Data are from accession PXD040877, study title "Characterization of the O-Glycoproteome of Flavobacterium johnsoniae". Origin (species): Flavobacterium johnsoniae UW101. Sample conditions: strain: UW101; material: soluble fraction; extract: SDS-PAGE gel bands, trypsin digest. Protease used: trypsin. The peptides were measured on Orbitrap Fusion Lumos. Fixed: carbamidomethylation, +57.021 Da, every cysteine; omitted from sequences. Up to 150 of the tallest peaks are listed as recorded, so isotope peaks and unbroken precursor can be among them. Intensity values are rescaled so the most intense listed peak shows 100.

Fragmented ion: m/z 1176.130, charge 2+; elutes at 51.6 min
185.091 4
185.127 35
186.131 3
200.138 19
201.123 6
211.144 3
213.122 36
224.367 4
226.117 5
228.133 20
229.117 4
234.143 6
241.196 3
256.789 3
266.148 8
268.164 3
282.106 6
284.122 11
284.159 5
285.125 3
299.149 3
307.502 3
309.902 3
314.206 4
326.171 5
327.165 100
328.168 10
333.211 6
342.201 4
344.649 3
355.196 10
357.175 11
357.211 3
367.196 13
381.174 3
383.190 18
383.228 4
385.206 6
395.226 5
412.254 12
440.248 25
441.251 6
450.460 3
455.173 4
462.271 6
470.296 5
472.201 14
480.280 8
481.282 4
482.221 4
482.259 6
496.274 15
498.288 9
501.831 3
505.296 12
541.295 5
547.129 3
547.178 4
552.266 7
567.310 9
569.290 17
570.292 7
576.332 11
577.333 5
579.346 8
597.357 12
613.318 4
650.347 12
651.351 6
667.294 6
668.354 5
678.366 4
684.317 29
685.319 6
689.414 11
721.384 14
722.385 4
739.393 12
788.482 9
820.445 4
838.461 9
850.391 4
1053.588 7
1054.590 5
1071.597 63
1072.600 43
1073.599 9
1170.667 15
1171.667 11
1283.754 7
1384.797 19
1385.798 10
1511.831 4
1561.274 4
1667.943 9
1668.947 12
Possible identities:
* [Delta:H(2)C(2)]-SVNLEDPSVTLVPADVLATAVSK: fairly confident
Calculated monoisotopic mass: 2350.2632 Da
Share of listed intensity explained: 77%
Backbone bonds with an ion: 15 of 22
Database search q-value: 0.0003
Observed mass: 2350.245 Da
Matched peaks:
| m/z | ion |
|---|---|
| 234.143 | y2 |
| 333.211 | y3 |
| 505.296 | y5 |
| 576.332 | y6 |
| 689.414 | y7 |
| 788.482 | y8 |
| 1071.597 | y11 |
| 1170.667 | y12 |
| 1283.754 | y13 |
| 1384.797 | y14 |
| 1667.943 | y17 |
| 213.122 | b2 |
| 327.165 | b3 |
| 440.248 | b4 |
| 569.290 | b5 |
| 684.317 | b6 |
| 1053.588 | y11-H2O |
| 552.266 | b5-NH3 |
| 667.294 | b6-NH3 |
| 850.391 | b8-H2O |
| 185.127 | a2 |
| 412.254 | a4 |
| 541.295 | a5 |
| 185.091 | int(PS) |
| 200.138 | int(NL-CO) |
| 201.123 | int(VT) |
| 228.133 | int(NL) |
| 266.148 | int(PSV-H2O) |
| 268.164 | int(VPA) |
| 284.122 | int(PAD) |
| 284.159 | int(PSV) |
| 314.206 | int(VTL) |
| 357.175 | int(NLE) |
| 357.211 | int(LATA) |
| 383.190 | int(VPAD) |
| 385.206 | int(PSVT) |
| 472.201 | int(NLED) |
| 496.274 | int(PADVL) |
| 498.288 | int(PSVTL) |
| 567.310 | int(PADVLA) |
| 597.357 | int(PSVTLV) |
| 186.131 | a2 iso1 |
| 285.125 | int(PAD) iso1 |
| 328.168 | b3 iso1 |
| 441.251 | b4 iso1 |
| 570.292 | b5 iso1 |
| 577.333 | y6 iso1 |
| 685.319 | b6 iso1 |
| 1054.590 | y11-H2O iso1 |
| 1072.600 | y11 iso1 |
| 1073.599 | y11 iso2 |
| 1171.667 | y12 iso1 |
| 1385.798 | y14 iso1 |
| 1668.947 | y17 iso1 |